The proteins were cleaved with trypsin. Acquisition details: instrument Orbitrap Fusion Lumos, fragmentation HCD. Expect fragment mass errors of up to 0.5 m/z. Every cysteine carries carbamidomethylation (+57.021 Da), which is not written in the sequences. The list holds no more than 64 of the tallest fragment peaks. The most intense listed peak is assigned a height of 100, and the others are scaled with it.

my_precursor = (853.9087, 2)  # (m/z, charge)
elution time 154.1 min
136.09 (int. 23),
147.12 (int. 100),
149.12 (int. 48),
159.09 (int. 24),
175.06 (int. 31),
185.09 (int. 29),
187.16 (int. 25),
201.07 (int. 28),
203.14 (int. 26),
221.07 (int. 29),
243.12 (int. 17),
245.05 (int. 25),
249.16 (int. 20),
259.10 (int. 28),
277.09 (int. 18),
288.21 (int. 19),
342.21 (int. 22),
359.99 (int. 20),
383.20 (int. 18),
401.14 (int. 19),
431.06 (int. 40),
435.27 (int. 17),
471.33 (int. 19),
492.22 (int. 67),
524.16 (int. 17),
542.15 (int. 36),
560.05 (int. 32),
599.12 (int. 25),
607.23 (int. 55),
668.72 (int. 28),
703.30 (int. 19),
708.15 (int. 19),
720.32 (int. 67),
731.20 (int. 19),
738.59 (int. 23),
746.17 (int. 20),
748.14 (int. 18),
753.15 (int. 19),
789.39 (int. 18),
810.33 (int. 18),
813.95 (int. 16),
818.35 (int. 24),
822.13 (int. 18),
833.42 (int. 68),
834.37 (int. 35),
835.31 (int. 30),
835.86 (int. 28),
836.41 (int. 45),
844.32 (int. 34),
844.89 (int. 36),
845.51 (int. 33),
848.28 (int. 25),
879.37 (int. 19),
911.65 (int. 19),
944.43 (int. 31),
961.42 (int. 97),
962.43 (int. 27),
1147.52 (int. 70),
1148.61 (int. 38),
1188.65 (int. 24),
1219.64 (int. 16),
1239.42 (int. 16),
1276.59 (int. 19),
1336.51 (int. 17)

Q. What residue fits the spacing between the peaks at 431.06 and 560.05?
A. A difference of 128.99 is observed; it matches glutamate (E), residue mass 129.04.

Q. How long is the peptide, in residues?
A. Peptide length = 14 residues.

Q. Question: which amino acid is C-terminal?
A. Arginine, written R.

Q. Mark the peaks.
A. 175.06: y1 +R | 288.21: y2 +I | 435.27: y3 +F | 492.22: y4 +G | 607.23: y5 +D | 720.32: y6 +L | 833.42: y7 +L | 961.42: y8 +Q | 1147.52: y9 +W | 1276.59: y10 +E | 818.35: y13(2+) +DED | 431.06: b4 | 560.05: b5 +E | 746.17: b6 +W | 703.30: y6-17 | 944.43: y8-17 | 542.15: b5-18 | 844.89: prec-18(2+) | 834.37: y7 M+1 | 962.43: y8 M+1 | 1148.61: y9 M+1

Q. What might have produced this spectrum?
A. ADEDEWQLLDGFIR
Confidence in the match: almost certain
Lower-ranked matches: -

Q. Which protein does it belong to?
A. GATOR1 complex protein DEPDC5 (Depdc5, P61460), residues 965 to 978.

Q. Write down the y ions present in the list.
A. y1, y2, y3, y4, y5, y6, y7, y8, y9, y10 and y13.